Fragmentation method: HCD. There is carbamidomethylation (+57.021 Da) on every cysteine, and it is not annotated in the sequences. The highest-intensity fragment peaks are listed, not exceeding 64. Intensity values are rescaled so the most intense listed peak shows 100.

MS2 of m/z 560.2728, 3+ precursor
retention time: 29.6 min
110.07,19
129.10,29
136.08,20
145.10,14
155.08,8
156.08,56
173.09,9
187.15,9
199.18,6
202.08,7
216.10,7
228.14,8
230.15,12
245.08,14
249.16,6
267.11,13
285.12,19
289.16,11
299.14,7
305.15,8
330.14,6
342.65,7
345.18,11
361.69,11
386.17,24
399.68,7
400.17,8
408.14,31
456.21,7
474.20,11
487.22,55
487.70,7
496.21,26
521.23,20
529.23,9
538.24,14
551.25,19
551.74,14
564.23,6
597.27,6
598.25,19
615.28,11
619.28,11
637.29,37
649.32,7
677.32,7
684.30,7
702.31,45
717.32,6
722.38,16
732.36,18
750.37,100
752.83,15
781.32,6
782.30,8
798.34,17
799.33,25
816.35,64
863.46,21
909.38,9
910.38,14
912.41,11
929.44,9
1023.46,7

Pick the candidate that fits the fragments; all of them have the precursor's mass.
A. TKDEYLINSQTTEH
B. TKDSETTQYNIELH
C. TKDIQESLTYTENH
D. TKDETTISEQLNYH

A (TKDEYLINSQTTEH).

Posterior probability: 99%
Fragment assignments: 156.08 y_1+, 285.12 y_2+, 386.17 y_3+, 487.22 y_4+, 615.28 y_5+, 702.31 y_6+, 816.35 y_7+, 929.44 y_8+, 230.15 b_2+, 345.18 b_3+, 173.09 b_3++, 637.29 b_5+, 750.37 b_6+, 863.46 b_7+, 267.11 y_2-H2O+, 597.27 y_5-H2O+, 598.25 y_5-NH3+, 299.14 y_5-H2O++, 684.30 y_6-H2O+, 342.65 y_6-H2O++, 798.34 y_7-H2O+, 799.33 y_7-NH3+, 399.68 y_7-H2O++, 912.41 y_8-NH3+, 456.21 b_4-H2O+, 619.28 b_5-H2O+, 732.36 b_6-H2O+, 722.38 a_6+, 202.08 internal NS, 216.10 internal SQ, 228.14 internal IN, 245.08 internal DE, 330.14 internal NSQ, 408.14 internal DEY, 521.23 internal DEYL, 110.07 imm. H, 136.08 imm. Y